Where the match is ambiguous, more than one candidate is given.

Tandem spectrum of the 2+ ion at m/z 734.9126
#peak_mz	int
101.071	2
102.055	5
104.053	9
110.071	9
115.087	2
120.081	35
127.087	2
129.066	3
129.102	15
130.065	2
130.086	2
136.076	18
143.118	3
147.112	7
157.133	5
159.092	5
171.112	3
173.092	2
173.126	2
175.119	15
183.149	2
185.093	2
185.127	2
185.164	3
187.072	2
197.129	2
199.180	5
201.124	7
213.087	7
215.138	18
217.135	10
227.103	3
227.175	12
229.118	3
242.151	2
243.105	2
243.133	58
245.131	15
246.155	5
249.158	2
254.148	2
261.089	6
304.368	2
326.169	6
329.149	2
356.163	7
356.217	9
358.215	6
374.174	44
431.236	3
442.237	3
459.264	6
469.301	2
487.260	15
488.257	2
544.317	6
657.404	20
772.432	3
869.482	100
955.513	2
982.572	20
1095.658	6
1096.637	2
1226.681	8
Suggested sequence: IEMLLPDILANAR
Conf.: 0.99
Modified residues: none
Molecular formula: C65H113N17O19S
Theoretical neutral mass: 1467.8119 Da
Intensity explained: 74%
Bonds covered: 10 of 12
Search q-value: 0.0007
Protein match: TOG domain-containing protein (PCOR1329_LOCUS24802, A0ABN9RYT6)
What each peak is: 102.055 -> immonium E, 104.053 -> immonium M, 157.133 -> int(LA-CO), 175.119 -> y1, 185.093 -> int(PD-CO), 185.127 -> int(LA), 199.180 -> int(LL-CO), 201.124 -> int(DI-CO), 213.087 -> int(PD), 215.138 -> a2, 217.135 -> int(ML-CO), 227.175 -> int(LL), 229.118 -> int(DI), 243.133 -> b2, 245.131 -> int(ML), 246.155 -> y2, 261.089 -> int(EM), 326.169 -> int(LPD), 356.163 -> b3-H2O, 358.215 -> int(MLL), 374.174 -> b3, 431.236 -> y4, 459.264 -> a4, 487.260 -> b4, 544.317 -> y5, 657.404 -> y6, 772.432 -> y7, 869.482 -> y8, 982.572 -> y9, 1095.658 -> y10, 1226.681 -> y11

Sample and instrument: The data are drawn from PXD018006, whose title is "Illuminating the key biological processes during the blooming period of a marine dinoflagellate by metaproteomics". The biological source of the sample is Prorocentrum donghaiense. The proteins were cleaved with trypsin. Spectra were recorded on Q Exactive HF using HCD fragmentation.